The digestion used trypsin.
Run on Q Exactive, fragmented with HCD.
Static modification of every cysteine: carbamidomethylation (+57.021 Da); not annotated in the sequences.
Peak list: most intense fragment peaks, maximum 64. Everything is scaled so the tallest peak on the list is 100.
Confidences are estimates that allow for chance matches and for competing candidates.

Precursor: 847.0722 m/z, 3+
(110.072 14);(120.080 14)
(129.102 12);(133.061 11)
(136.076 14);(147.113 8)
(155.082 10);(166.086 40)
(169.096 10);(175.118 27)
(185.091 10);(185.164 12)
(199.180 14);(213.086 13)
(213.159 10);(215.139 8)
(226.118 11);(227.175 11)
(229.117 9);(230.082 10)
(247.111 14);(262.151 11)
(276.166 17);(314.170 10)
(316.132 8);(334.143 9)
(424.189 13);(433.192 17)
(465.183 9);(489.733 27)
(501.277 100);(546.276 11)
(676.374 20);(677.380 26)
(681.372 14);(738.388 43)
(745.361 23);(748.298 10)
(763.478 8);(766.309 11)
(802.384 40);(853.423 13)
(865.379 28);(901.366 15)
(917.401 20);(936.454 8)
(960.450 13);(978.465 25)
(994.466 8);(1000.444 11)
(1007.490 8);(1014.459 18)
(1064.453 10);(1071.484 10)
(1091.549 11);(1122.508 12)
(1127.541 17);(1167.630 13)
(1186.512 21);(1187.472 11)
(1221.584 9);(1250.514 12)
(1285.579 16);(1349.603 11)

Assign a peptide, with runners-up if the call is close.
VM[+15.9949]SMVDSVLLVVDAFDGPM[+15.9949]PQTR [0.90]

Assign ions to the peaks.
175.118 y1 | 276.166 y2 | 501.277 y4 | 745.361 y6 | 802.384 y7 | 917.401 y8 | 1349.603 y12 | 247.111 b2 | 334.143 b3 | 465.183 b4 | 766.309 b7 | 865.379 b8 | 978.465 b9 | 1091.549 b10 | 738.388 y7-CH4SO | 316.132 b3-H2O | 748.298 b7-H2O | 960.450 b9-H2O | 314.170 int. VVD | 120.080 Imm-F

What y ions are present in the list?
y1, y2, y4, y6, y7, y8 and y12.

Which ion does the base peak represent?
The peak at m/z 501.277 belongs to y4, i.e. the last 4 residues (PQTR), charge 1+.